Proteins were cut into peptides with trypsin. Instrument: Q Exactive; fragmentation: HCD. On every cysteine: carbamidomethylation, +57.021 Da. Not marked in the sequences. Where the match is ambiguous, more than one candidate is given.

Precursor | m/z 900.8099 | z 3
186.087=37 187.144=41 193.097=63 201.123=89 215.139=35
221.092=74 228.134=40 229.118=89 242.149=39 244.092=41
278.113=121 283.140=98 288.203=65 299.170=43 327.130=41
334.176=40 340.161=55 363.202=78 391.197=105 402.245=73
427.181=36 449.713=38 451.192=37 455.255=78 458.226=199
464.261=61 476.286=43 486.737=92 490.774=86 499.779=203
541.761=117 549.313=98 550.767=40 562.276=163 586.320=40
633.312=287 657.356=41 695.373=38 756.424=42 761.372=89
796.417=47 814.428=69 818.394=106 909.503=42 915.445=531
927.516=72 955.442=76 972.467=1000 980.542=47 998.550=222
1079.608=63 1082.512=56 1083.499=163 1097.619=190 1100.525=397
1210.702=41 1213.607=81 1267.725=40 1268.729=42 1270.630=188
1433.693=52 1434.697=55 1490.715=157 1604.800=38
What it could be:
  EVLKNETIAVIGYGIQGPGQACNLR | high
Modifications: only the fixed ones
Backbone bonds with an ion: 18 of 24
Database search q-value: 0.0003
Measured neutral mass: 2699.408 Da
Order taken from the database: E1-V2, L3-T7, L24-R25
Peak identities:
186.087  internal QG
187.144  internal TI-CO
193.097  internal GY-CO
201.123  a2
215.139  internal TI
221.092  internal GY
228.134  internal NL
229.118  b2
242.149  internal IQ
244.092  internal NE
278.113  internal GYG
283.140  internal QGP
288.203  y2
299.170  internal GIQ
334.176  internal IGY
340.161  internal QGPG
391.197  internal IGYG
402.245  y3
449.713  y8-NH3(2+)
455.255  b8-H2O(2+)
458.226  y8(2+)
464.261  b8(2+)
486.737  y9(2+)
490.774  b9-H2O(2+)
499.779  b9(2+)
549.313  b10(2+)
550.767  y10(2+)
562.276  y4
633.312  y5
695.373  b6-H2O
761.372  y6
796.417  b7-H2O
814.428  b7
818.394  y7
909.503  b8-H2O
915.445  y8
927.516  b8
955.442  y9-NH3
972.467  y9
980.542  b9-H2O
998.550  b9
1079.608  b10-H2O
1083.499  y10-NH3
1097.619  b10
1100.525  y10
1210.702  b11
1213.607  y11
1267.725  b12
1268.729  b12+i
1270.630  y12
1433.693  y13
1434.697  y13+i
1490.715  y14